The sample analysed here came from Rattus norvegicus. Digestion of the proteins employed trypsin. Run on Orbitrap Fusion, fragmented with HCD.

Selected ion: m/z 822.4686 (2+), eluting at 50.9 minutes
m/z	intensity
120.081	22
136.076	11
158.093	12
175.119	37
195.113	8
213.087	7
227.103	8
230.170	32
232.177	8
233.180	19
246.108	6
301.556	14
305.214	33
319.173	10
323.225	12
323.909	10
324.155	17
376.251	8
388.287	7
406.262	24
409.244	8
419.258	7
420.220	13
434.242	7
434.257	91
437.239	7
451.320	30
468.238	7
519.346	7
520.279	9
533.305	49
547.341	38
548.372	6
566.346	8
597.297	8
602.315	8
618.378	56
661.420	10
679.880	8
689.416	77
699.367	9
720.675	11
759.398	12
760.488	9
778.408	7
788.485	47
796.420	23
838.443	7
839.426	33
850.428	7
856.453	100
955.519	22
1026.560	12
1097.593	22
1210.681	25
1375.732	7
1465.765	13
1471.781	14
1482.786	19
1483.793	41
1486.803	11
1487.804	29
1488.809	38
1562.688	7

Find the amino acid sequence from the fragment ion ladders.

The precursor ion (m/z 822.4686, charge 2+) has a neutral mass of 1642.923 Da.

We read the y series from the C-terminus, starting from water plus a proton (19.018):
y1 175.119: +156.101 = R
y3 319.173: +144.054 = a gap consistent with G + S
y4 420.220: +101.047 = T
y5 533.305: +113.085 = L/I
y7 759.398: +226.093 = a gap consistent with E + P
y8 856.453: +97.055 = P
y9 955.519: +99.066 = V
y10 1026.560: +71.041 = A
y11 1097.593: +71.033 = A
y12 1210.681: +113.088 = L/I
Gap from the last y ion to MH+: 433.25 = E with the terminal +304.21

Beginning at a proton (1.007), read the b ions from the N-terminus:
b1 434.257: +433.250 = E with the terminal +304.21
b2 547.341: +113.084 = L/I
b3 618.378: +71.037 = A
b4 689.416: +71.038 = A
b5 788.485: +99.069 = V

The steps fix (tmtpro)-ELAAVP(226.093 Da)LT(144.054 Da)R, where a mass stands for residues that they leave open. Leu and Ile weigh the same, so both are written L.

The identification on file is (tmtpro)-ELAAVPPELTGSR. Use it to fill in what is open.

The gap of 226.093 is PE, calculated 226.095.
The gap of 144.054 is GS, calculated 144.053.
Calculated mass 1642.921 Da; observed 1642.923 Da.

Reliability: near certain
Peak identities: y1-NH3 (158.093) | y1 (175.119) | PP internal (195.113) | PE internal (227.103) | TGS internal (246.108) | whole tag (305.214) | y3 (319.173) | PPE internal (324.155) | a1 (406.262) | y4 (420.220) | b1 (434.257) | PPEL internal (437.239) | a2 (519.346) | y5 (533.305) | b2 (547.341) | b3 (618.378) | a4 (661.420) | b4 (689.416) | y7 (759.398) | a5 (760.488) | b5 (788.485) | y8-H2O (838.443) | y8-NH3 (839.426) | y8 (856.453) | y9 (955.519) | y10 (1026.560) | y11 (1097.593) | y12 (1210.681)